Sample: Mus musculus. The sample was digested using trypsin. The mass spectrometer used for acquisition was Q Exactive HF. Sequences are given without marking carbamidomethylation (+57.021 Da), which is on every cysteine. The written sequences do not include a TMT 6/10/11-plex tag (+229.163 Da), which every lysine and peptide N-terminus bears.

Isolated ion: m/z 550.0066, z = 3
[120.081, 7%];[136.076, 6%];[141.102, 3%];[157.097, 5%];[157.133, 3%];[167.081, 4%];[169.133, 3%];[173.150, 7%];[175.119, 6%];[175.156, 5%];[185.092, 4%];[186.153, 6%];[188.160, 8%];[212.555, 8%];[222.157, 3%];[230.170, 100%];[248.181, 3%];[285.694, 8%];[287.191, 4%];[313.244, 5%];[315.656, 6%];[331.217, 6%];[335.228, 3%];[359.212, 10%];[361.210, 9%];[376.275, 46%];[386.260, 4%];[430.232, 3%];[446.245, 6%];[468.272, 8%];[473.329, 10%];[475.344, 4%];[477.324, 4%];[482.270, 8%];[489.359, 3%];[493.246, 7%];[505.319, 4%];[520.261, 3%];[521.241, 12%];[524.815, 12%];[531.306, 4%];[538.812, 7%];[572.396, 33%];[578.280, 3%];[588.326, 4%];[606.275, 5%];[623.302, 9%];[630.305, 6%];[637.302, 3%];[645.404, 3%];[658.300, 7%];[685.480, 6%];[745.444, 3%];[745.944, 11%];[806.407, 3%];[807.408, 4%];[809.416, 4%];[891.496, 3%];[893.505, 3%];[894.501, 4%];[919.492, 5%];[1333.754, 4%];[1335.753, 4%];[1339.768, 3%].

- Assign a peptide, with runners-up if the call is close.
  ESCKLPVK (99%)

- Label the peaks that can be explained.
  tag ion at 230.170, a1 at 331.217, b1 at 359.212, y1 at 376.275, b2 at 446.245, y2 at 475.344, b4 2+ at 482.270, b5 2+ at 538.812, y3 at 572.396, a3 at 578.280, b3 at 606.275, y7 2+ at 645.404, y4 at 685.480

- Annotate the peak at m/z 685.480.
  m/z 685.480 represents y4, namely the last 4 residues (LPVK), charge 1+.

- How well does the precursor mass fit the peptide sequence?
  The computed m/z is 550.0072; the error is therefore -1.1 ppm.